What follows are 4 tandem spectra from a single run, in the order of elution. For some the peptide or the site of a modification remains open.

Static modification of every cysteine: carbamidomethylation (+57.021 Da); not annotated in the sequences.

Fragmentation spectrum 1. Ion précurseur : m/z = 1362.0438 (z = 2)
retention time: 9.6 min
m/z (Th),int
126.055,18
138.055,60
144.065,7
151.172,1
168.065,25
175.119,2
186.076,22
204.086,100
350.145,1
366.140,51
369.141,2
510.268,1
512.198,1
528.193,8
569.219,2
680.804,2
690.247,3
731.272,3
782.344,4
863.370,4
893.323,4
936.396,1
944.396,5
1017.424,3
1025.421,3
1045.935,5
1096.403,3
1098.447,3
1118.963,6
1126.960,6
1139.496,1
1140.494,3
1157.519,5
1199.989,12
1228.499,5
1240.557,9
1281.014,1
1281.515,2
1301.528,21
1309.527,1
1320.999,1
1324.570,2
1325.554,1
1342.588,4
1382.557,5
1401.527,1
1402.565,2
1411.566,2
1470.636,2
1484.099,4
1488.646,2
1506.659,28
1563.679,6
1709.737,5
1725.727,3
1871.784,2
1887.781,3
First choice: EEQFN[Glycan:HexNAc3Hex5Fuc1]STFR (confidence 0.90)
Chemical formula: C110H171N17O62
Taxon: Homo sapiens
Fragment ions:
138.055 → HexNAc fragment
144.065 → HexNAc fragment
168.065 → HexNAc-2H2O
175.119 → y1
186.076 → HexNAc-H2O
204.086 → HexNAc
366.140 → HexHexNAc
369.141 → b3-H2O
510.268 → y4
512.198 → HexHexNAcFuc
528.193 → Hex2HexNAc
680.804 → Y1++
782.344 → Y2++
863.370 → Y3++
944.396 → Y4++
1025.421 → Y5++
1157.519 → Y0
1506.659 → Y1+Fuc
1563.679 → Y2
1709.737 → Y2+Fuc
1725.727 → Y3
1887.781 → Y4

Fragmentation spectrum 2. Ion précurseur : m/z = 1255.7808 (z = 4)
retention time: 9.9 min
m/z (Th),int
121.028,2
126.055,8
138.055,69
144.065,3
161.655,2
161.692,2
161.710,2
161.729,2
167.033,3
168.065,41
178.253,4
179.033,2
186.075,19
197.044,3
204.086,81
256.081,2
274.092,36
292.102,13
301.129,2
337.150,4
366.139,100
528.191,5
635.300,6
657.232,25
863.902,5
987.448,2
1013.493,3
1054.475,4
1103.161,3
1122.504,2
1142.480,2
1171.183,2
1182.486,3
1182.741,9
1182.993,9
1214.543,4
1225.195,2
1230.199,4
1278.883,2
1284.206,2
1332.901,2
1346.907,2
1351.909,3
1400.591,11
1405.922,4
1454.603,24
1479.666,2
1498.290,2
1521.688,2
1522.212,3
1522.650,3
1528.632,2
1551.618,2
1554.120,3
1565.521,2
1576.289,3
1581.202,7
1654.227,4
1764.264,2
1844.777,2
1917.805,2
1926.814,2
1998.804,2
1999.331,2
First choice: unidentified

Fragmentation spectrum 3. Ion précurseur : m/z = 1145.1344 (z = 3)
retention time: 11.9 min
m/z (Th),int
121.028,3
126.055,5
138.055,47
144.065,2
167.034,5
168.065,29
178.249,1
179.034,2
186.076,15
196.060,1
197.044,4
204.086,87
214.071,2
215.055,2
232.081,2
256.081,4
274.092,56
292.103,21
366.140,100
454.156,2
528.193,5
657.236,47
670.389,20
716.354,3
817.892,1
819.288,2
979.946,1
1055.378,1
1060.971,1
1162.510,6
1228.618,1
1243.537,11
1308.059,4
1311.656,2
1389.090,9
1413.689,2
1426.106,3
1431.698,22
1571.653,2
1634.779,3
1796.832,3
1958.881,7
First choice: unknown

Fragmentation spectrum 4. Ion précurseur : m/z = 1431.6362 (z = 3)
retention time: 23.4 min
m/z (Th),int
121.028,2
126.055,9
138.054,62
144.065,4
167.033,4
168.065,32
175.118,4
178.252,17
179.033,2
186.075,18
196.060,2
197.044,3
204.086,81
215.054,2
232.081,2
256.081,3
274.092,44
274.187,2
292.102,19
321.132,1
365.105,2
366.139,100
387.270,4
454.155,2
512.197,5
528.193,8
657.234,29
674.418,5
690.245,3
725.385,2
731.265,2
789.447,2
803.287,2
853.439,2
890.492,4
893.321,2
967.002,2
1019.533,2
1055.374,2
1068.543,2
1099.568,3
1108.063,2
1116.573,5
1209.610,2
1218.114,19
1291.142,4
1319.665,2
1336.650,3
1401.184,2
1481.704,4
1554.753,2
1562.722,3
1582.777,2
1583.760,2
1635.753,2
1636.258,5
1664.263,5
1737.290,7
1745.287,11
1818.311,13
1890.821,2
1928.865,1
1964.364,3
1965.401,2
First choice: LDAPTNLQFVN[Glycan:HexNAc4Hex5Fuc1NeuAc1]ETDSTVLVR at M+1 (confidence 0.90)
Chemical formula: C176H287N31O91
Taxon: Homo sapiens
Fragment ions:
138.054 → HexNAc fragment
144.065 → HexNAc fragment
168.065 → HexNAc-2H2O
175.118 → y1
186.075 → HexNAc-H2O
204.086 → HexNAc
274.092 → NeuAc-H2O
274.187 → y2
292.102 → NeuAc
366.139 → HexHexNAc
387.270 → y3
512.197 → HexHexNAcFuc
528.193 → Hex2HexNAc
657.234 → HexHexNAcNeuAc
674.418 → y6
725.385 → b7
789.447 → y7
853.439 → b8
890.492 → y8
967.002 → y17++
1019.533 → y9
1099.568 → b10
1218.114 → Y1++
1291.142 → Y1+Fuc++
1319.665 → Y2++
1481.704 → Y4++
1562.722 → Y5++

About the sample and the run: The sample comes from Homo sapiens. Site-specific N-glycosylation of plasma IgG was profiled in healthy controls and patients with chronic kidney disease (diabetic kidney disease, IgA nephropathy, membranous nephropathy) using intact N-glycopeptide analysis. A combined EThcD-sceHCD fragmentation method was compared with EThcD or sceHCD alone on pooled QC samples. The sample: run type: pooled QC. The sample was digested using trypsin. Mass spectrometer Orbitrap Fusion Lumos, fragmentation HCD.